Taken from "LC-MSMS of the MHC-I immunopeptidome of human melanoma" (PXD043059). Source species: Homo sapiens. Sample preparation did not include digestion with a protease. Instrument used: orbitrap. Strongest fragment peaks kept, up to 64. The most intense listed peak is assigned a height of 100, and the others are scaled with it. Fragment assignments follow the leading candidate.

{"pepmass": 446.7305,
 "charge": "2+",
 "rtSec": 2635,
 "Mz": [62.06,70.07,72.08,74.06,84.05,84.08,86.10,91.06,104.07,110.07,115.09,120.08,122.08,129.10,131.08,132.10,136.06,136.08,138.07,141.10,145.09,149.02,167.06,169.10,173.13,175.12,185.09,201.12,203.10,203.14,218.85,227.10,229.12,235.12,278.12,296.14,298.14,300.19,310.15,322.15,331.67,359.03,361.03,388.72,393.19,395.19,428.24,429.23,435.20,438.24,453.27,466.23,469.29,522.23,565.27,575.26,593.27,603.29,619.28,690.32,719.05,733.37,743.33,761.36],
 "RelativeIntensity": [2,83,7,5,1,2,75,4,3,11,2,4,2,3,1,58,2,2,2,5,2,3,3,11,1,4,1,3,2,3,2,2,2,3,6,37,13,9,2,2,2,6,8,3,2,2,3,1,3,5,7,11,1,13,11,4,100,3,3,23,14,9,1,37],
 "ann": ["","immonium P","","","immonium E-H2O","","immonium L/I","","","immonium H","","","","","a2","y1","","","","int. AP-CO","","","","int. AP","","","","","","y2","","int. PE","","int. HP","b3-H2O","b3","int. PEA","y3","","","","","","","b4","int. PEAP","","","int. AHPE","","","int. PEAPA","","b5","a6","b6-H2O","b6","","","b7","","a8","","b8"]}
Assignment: SAHPEAPAL
Assignment confidence: 99%
Runners-up: none close
Chemical formula: C39H61N11O13 | Calculated mass: 891.4450 Da | Error: +1.6 ppm | Backbone bonds with an ion: 6 of 8 | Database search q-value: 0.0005 | From protein: Hairy/enhancer-of-split related with YRPW motif protein 1 (HEY1, Q9Y5J3) | Residues: 221-229 | Taxon: Homo sapiens